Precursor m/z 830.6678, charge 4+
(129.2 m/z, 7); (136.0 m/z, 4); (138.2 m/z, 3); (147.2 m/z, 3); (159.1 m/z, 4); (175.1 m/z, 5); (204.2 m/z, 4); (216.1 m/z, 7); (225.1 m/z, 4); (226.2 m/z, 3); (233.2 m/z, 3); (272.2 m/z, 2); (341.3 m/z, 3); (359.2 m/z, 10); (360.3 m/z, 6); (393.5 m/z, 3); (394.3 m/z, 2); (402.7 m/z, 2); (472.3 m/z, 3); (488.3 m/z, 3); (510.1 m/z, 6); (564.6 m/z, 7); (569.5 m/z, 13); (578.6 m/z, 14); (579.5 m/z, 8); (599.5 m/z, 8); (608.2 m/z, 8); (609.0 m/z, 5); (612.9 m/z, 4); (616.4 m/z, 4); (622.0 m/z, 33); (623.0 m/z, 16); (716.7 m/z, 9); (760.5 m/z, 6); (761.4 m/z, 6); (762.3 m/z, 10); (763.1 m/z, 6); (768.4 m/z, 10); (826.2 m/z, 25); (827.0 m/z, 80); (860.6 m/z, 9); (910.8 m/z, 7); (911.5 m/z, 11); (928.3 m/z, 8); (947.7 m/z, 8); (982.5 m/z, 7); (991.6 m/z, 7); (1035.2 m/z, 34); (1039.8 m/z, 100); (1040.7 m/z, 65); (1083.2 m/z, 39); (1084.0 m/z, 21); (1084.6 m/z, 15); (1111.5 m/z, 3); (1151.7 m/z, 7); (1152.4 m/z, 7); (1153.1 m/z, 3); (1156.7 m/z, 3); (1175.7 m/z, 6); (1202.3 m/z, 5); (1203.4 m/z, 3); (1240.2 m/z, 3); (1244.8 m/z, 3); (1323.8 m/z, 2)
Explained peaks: y22++ (1039.8), y23++ (1083.2), b12++ (622.0), precursor-H2O++++ (826.2), b11++ (578.6), b11-H2O++ (569.5), y24+++ (768.4), y3+ or b3+ (359.2), y24-H2O+++ (762.3), y18++ (860.6), y20++ (947.7), y24++ (1151.7), a1+ (129.2), y16++ (760.5), y25++ (1202.3), y1+ (175.1), b8++ (402.7)
Candidates, best first: {"RMAMGVSALTHSPSSSSISSVSSVASSVGGRPSR": "90%"}
Formula: C134H231N45O49S2; Error: +0.4 ppm; Matched intensity: 41%; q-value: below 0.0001; From protein: CAP-Gly domain-containing linker protein 2 (Clip2, Q9Z0H8); Location: 304-337; Observed mass: 3318.642 Da; Order not fixed by the main ion series: R1-A8, P13-S14, S17-I18, S19-S33

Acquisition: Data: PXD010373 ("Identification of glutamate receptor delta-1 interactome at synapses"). The sample comes from Mus musculus. Experimental condition: strain: Swiss; material: brain synaptic membrane fraction; time: postnatal day 15; extract: immunoprecipitation, on-bead tryptic digest. Digestion protease: trypsin. Acquisition: HCD on Orbitrap Fusion Lumos. The fragment scans are low resolution (about ±0.5 m/z).